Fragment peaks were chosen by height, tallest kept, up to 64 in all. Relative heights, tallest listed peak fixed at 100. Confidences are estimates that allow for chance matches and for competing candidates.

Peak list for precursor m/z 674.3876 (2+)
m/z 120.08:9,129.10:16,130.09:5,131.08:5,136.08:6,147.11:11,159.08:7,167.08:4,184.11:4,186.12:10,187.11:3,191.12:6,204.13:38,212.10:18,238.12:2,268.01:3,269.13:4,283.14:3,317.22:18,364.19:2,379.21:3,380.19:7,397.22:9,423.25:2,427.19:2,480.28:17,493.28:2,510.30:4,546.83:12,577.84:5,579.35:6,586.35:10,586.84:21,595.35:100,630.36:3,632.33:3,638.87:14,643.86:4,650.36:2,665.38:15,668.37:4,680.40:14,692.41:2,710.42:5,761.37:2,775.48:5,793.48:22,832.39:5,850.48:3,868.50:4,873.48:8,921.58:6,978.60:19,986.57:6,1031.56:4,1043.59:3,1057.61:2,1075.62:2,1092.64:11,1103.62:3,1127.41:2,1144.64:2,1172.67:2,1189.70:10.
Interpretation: ASPNGKLTVYLGK
Posterior probability: 99%
Not ruled out: n/a
Calculated monoisotopic mass: 1346.7558 Da; Precursor mass error: +3.6 ppm; Matched intensity: 84%; Cleavages seen: 12 of 12; From protein: Beta-arrestin-1 (ARRB1, P49407); Protein positions: 12-24; Organism: Homo sapiens
Ions assigned: 147.11 -> y(1) | 204.13 -> y(2) | 317.22 -> y(3) | 480.28 -> y(4) | 579.35 -> y(5) | 680.40 -> y(6) | 793.48 -> y(7) | 921.58 -> y(8) | 978.60 -> y(9) | 1092.64 -> y(10) | 546.83 -> y(10)++ | 1189.70 -> y(11) | 595.35 -> y(11)++ | 638.87 -> y(12)++ | 159.08 -> b(2) | 427.19 -> b(5) | 668.37 -> b(7) | 868.50 -> b(9) | 1031.56 -> b(10) | 1144.64 -> b(11) | 129.10 -> y(1)-H2O | 130.09 -> y(1)-NH3 | 186.12 -> y(2)-H2O | 187.11 -> y(2)-NH3 | 775.48 -> y(7)-H2O | 1075.62 -> y(10)-NH3 | 1172.67 -> y(11)-NH3 | 586.35 -> y(11)-H2O++ | 586.84 -> y(11)-NH3++ | 630.36 -> y(12)-NH3++ | 238.12 -> b(3)-H2O | 650.36 -> b(7)-H2O | 850.48 -> b(9)-H2O | 131.08 -> a(2) | 665.38 -> precursor-H2O++ | 184.11 -> int PN-CO | 212.10 -> int PN | 269.13 -> int PNG | 364.19 -> int TVY | 397.22 -> int PNGK | 510.30 -> int PNGKL | 136.08 -> imm(Y)

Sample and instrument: Sample organism: Homo sapiens. Digest: trypsin. Ions fragmented via HCD.